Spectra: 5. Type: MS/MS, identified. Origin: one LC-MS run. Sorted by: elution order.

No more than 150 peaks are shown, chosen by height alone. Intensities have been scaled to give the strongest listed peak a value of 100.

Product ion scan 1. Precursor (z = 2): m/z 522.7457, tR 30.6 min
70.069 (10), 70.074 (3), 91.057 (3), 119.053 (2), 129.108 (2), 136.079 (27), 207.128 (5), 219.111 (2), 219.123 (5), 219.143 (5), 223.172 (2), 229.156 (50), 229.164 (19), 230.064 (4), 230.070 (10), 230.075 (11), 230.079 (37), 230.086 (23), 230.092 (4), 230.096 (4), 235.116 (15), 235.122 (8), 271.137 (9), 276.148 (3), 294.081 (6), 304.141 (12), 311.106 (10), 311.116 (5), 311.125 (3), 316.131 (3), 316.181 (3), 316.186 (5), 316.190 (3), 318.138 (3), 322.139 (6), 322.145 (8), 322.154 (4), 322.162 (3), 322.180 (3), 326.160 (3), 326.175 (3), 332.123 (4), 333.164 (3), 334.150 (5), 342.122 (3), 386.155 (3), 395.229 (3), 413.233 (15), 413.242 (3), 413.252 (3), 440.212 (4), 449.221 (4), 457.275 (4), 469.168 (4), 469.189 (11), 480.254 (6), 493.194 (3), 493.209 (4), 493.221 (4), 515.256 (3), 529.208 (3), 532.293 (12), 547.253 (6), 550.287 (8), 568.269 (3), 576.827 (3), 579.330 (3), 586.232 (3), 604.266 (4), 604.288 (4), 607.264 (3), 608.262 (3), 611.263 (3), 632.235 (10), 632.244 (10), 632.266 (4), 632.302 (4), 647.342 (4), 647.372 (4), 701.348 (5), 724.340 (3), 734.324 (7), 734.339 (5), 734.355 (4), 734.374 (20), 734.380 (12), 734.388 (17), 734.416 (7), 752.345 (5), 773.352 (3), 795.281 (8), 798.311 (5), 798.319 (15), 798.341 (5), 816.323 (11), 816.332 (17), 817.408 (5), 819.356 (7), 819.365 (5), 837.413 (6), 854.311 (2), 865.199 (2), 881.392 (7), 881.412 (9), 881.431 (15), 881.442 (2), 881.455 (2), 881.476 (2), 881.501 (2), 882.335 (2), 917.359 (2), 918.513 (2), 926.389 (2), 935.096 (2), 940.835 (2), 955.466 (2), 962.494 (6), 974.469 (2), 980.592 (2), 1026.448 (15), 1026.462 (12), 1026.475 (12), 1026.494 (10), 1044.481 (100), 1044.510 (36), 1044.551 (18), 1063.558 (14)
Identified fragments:
y2	229.16
y3	316.19
y4	413.24
y5	550.29
y6	647.34
y7	734.38
y8	881.41
b2	311.11
b5	632.24
b7	816.33
y4-H2O	395.23
y5-H2O	532.29
b7-H2O	798.32
p	1044.48
Best match: YM[+15.9949]SPHPSPL
How sure: very high
Chemical formula: C47H69N11O14S; Precursor mass error: +2.1 ppm; Observed mass: 1043.477 Da

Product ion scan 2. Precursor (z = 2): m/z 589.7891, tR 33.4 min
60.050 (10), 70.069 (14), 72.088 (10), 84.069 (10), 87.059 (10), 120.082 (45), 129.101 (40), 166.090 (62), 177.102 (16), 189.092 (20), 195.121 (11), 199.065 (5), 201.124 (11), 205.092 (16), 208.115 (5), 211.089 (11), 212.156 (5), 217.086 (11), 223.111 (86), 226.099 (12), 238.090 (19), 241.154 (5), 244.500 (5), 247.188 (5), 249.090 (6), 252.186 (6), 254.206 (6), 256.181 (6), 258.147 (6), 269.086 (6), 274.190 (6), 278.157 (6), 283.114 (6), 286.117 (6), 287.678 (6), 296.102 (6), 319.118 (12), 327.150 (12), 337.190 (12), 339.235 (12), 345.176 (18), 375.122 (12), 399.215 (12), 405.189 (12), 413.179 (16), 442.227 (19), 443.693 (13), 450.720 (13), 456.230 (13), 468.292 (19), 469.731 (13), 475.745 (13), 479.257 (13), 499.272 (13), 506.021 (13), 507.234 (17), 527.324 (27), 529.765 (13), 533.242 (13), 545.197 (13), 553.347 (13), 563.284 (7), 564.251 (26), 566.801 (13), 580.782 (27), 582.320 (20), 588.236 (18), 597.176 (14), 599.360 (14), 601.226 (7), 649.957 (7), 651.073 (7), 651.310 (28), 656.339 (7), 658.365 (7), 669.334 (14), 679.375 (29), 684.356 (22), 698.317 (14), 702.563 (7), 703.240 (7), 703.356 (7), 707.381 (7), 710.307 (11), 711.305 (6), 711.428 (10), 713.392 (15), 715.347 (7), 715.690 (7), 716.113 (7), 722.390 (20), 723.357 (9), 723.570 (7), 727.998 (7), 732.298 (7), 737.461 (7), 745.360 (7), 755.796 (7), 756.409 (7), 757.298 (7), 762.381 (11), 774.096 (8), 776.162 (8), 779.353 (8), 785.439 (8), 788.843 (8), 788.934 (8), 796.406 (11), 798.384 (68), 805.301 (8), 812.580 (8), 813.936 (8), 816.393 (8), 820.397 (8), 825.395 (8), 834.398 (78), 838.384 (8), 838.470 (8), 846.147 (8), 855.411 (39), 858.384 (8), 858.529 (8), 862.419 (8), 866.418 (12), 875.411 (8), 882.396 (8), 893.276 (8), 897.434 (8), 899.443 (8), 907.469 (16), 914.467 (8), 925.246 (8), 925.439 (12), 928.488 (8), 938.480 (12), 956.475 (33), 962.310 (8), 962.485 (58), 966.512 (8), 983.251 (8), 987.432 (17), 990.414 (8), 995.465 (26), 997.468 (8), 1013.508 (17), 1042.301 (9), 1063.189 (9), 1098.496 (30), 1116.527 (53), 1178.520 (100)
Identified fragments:
y2	223.11
y8	834.40
y9	962.49
b2	217.09
b3	345.18
b4	442.23
b5(2+)	278.16
b6	684.36
b7	798.38
b8	855.41
b9	956.48
b10	1013.51
y8-H2O	816.39
b8-NH3	838.38
b9-H2O(2+)	469.73
b10-H2O	995.47
p-H2O(2+)	580.78
Imm-F	120.08
Best match: SEKPLENGTGF
How sure: very high
Chemical formula: C51H79N13O19; Precursor mass error: +1.8 ppm; Observed mass: 1177.564 Da

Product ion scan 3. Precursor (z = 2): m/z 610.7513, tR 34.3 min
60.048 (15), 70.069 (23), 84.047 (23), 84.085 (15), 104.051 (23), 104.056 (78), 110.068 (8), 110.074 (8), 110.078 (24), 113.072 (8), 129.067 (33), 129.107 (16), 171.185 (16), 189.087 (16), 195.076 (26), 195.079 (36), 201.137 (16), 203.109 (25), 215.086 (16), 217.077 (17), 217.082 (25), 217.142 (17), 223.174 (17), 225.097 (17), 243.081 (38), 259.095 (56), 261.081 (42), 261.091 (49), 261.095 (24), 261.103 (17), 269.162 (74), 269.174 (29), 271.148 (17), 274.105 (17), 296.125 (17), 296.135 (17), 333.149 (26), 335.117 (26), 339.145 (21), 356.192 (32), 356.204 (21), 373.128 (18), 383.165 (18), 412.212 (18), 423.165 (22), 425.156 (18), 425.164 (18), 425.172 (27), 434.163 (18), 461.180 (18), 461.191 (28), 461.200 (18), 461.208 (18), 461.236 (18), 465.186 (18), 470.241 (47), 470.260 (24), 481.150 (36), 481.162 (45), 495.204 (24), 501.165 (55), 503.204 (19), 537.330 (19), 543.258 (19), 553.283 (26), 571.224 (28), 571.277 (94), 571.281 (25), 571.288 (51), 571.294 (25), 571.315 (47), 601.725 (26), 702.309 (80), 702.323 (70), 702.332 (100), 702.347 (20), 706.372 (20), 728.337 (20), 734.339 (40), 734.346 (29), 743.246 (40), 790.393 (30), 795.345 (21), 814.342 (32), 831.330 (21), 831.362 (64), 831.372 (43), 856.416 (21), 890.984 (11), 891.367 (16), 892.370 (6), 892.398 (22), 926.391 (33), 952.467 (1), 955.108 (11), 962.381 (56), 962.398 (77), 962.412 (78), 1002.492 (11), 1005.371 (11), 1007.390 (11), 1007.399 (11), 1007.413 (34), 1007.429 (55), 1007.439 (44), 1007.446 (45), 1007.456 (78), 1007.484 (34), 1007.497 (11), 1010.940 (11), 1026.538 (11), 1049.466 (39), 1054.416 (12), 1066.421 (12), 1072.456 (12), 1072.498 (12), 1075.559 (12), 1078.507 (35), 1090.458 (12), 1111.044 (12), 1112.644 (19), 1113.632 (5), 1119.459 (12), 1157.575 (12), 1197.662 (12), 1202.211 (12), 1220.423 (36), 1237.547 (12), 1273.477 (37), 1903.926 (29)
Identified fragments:
y2	269.16
y3	356.19
y4	470.24
y5	571.28
y6	702.32
y7	831.36
y8	962.41
b2	259.10
y5-H2O	553.28
y7-NH3	814.34
b4-H2O	501.17
Imm-M	104.05
Imm-H	110.07
Best match: EEMEMTNSHL
How sure: very high
Chemical formula: C48H77N13O20S2; Precursor mass error: +2.6 ppm; Observed mass: 1219.488 Da

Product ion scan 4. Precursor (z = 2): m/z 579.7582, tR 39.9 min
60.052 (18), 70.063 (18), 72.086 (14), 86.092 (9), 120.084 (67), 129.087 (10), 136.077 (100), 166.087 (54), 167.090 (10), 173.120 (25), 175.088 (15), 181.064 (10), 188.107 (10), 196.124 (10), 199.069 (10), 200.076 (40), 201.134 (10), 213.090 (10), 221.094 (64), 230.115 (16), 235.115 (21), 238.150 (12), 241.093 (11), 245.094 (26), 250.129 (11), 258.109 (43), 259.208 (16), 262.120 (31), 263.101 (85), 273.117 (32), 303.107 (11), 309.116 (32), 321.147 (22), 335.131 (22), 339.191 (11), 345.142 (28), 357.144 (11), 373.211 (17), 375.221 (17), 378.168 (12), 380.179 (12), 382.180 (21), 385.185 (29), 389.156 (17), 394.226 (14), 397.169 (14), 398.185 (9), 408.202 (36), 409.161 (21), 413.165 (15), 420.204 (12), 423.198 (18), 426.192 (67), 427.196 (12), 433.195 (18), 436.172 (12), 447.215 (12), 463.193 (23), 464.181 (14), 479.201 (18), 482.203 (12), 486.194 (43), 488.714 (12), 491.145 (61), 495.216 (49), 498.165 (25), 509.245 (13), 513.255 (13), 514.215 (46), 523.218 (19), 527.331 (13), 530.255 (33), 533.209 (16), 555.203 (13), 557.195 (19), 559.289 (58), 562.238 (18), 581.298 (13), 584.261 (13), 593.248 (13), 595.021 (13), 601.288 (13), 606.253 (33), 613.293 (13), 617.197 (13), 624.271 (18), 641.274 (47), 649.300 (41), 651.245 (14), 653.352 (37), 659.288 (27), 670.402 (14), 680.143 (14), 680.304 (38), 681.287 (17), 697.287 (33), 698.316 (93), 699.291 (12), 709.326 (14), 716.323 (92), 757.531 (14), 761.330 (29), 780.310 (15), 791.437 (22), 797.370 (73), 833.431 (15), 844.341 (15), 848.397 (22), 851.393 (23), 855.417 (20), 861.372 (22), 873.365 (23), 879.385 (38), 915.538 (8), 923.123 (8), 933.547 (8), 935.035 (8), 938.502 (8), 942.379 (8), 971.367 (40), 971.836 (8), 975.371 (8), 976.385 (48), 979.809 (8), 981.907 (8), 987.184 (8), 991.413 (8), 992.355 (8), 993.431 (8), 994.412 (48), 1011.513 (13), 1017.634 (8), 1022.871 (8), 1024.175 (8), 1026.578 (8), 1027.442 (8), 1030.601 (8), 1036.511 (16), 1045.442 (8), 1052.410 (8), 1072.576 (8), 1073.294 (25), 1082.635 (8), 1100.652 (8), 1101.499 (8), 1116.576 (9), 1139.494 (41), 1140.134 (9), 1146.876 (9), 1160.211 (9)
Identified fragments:
y1	166.09
b2	258.11
b3	345.14
b7	716.32
b8	879.39
b9	993.43
y2-H2O	262.12
y2-NH3	263.10
y4-H2O	482.20
y6-H2O	697.29
b5-NH3	514.22
b7-H2O	698.32
b7-NH3	699.29
b8-H2O	861.37
a2	230.12
a8	851.39
int(QGYN)	463.19
Imm-Y	136.08
y1+i	167.09
Best match: QESVSQGYNF
How sure: very high
Chemical formula: C50H71N13O19; Precursor mass error: +2.5 ppm; Observed mass: 1157.502 Da

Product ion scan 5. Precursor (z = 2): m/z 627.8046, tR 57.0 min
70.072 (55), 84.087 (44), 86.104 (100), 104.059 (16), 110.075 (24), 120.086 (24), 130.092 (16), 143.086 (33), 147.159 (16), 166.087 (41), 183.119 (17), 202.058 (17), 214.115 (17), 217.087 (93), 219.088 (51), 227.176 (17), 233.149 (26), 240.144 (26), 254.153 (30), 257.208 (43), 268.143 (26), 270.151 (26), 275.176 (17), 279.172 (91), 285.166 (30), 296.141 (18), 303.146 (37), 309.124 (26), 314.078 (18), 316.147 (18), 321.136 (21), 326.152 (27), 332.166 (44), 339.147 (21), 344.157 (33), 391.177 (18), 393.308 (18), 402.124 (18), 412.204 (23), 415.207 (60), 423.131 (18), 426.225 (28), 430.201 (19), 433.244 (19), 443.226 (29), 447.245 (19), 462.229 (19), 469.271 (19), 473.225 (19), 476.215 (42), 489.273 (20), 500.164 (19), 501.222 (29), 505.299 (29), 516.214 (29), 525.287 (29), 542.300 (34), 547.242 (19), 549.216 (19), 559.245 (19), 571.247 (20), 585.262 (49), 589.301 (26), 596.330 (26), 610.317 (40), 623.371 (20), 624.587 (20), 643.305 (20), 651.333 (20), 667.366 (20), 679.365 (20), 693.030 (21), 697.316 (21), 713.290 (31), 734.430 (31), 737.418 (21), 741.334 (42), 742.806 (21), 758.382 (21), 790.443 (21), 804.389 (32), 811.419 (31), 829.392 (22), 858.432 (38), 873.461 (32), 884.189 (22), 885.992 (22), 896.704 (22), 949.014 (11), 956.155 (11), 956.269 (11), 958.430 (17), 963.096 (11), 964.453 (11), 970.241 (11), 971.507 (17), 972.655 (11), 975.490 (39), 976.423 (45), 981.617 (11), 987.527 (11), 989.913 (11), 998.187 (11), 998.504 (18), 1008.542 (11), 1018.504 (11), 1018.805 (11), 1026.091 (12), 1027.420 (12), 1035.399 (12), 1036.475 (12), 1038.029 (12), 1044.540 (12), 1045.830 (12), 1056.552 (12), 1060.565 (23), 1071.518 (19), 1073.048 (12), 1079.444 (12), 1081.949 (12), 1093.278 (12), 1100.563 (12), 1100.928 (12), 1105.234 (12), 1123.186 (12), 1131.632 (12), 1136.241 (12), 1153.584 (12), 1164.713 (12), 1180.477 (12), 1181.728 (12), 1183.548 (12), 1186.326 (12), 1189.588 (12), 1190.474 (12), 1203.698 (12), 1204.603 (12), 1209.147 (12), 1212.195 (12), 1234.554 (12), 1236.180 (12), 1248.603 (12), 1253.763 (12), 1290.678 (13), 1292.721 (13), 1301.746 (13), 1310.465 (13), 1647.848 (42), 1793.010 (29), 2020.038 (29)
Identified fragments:
y1	166.09
y2	279.17
b3	316.15
b4	430.20
b5	501.22
b8	758.38
b9	829.39
b10	976.42
y4-CH4SO	433.24
b6-NH3	585.26
b8-NH3	741.33
b10-H2O	958.43
b11-H2O	1071.52
Best match: SEVNATGVAM[+15.9949]LF
How sure: high
Chemical formula: C54H87N13O19S; Precursor mass error: -1.2 ppm; Observed mass: 1253.595 Da

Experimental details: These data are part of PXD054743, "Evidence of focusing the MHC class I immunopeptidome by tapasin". The analysed material came from Homo sapiens. The study asks whether the peptide-editing chaperone tapasin focuses the MHC class I peptide repertoire toward high-affinity ligands. MHC class I peptides were eluted from 721.220 cells engineered to express tapasin and one of three closely related allomorphs: HLA-B*44:02 (tapasin dependent), HLA-B*44:05 (tapasin independent) or HLA-B*44:05 W147A (tapasin dependent). The peptides of each line were fractionated into pools and analysed by mass spectrometry. Sample details: strain: LCL 721.220; material: B-lymphoblast cell line; genotype: HLA-B*44:05 with tapasin; extract: MHC class I immunoaffinity purified peptides, acid eluted; fraction: 2. The peptides went into the measurement without being digested by a protease. The experiment used TripleTOF 5600 as its mass spectrometer.